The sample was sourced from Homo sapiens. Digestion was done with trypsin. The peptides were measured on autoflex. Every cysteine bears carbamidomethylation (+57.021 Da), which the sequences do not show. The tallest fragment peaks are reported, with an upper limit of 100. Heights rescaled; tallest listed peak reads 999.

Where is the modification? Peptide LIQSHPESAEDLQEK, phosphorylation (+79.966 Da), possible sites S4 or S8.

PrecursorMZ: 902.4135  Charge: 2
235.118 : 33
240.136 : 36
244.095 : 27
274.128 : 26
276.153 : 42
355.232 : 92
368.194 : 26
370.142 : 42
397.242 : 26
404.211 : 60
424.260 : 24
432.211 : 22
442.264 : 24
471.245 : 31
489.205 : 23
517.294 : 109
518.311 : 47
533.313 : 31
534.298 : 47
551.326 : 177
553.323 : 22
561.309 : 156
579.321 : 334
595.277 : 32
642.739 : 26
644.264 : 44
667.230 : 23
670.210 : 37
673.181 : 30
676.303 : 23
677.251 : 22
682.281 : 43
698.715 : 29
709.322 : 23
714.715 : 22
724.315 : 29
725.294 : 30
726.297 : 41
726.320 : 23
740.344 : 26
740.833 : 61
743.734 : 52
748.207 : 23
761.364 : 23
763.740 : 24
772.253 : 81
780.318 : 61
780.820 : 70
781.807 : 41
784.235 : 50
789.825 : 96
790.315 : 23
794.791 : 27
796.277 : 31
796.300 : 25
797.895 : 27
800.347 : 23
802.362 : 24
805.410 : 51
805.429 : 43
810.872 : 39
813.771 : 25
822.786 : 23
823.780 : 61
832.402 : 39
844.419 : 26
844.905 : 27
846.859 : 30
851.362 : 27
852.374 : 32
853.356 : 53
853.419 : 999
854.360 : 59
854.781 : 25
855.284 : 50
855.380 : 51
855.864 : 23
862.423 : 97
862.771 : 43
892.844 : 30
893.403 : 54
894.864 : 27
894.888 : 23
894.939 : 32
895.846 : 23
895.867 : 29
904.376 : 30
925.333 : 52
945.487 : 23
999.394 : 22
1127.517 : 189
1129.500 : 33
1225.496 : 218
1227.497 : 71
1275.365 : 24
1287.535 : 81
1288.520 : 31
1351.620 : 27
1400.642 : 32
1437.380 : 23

The observation of b5 at 579.321, b7 at 805.410 and y10 at 1225.496 is consistent with S8 and inconsistent with S4. S8 bears the modification, and the peptide is LIQSHPES(ph)AEDLQEK.

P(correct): 0.99
Peak identities: 853.419 -> precursor-H3PO4 2+, 579.321 -> b5, 1225.496 -> y10, 1127.517 -> y10-H3PO4, 551.326 -> a5, 561.309 -> b5-H2O, 517.294 -> y4, 355.232 -> b3, 780.820 -> y13-NH3 2+, 780.318 -> y13-H2O 2+, 404.211 -> y3, 893.403 -> precursor-H2O 2+, 805.410 -> b7, 644.264 -> b11 2+, 276.153 -> y2, 832.402 -> y7, 235.118 -> int(HP), 595.277 -> b11-H3PO4 2+, 725.294 -> y12 2+, 1351.620 -> y12-H3PO4, 740.344 -> y13-H3PO4 2+, 442.264 -> b4, 676.303 -> y12-H3PO4 2+, 761.364 -> y6, 999.394 -> y8